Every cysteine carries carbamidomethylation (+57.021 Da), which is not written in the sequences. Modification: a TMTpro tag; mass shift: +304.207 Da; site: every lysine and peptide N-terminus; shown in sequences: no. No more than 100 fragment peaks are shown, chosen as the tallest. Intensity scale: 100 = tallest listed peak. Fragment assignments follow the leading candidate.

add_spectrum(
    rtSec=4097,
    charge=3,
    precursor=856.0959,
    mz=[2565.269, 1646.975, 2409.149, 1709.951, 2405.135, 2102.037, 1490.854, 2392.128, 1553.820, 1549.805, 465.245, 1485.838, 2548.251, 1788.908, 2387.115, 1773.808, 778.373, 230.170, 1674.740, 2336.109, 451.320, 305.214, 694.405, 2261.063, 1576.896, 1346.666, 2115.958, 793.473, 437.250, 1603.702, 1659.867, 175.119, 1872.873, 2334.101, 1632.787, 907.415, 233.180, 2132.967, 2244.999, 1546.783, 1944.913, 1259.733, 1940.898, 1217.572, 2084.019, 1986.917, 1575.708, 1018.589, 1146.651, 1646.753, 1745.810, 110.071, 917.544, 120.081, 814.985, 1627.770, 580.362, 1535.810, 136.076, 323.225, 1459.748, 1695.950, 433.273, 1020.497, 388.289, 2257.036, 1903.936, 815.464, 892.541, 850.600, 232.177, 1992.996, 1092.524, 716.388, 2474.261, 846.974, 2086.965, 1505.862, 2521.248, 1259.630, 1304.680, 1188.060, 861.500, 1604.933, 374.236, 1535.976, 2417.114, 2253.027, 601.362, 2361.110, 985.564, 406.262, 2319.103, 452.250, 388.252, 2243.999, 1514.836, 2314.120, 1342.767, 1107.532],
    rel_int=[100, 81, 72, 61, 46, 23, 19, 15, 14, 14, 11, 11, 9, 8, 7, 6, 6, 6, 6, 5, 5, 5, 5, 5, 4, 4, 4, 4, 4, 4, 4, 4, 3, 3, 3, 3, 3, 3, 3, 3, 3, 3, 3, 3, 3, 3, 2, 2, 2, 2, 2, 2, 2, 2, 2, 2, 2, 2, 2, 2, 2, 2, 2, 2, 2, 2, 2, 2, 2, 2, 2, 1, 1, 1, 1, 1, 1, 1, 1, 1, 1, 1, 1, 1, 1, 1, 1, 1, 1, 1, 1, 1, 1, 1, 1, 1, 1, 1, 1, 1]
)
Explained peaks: none made
ID: none found

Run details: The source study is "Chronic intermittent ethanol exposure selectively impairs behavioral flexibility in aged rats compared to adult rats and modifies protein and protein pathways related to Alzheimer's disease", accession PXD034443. The sample was taken from Rattus norvegicus. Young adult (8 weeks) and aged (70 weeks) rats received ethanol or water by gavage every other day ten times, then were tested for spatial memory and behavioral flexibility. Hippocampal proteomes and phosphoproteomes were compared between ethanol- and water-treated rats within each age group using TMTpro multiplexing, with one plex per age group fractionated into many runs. The sample: material: hippocampus; time: young adult (8 weeks old at start); tmt mix: ethanol gavage and water gavage rats; fraction: 18. Proteolysis was carried out with trypsin. Note that the instrument was Q Exactive HF.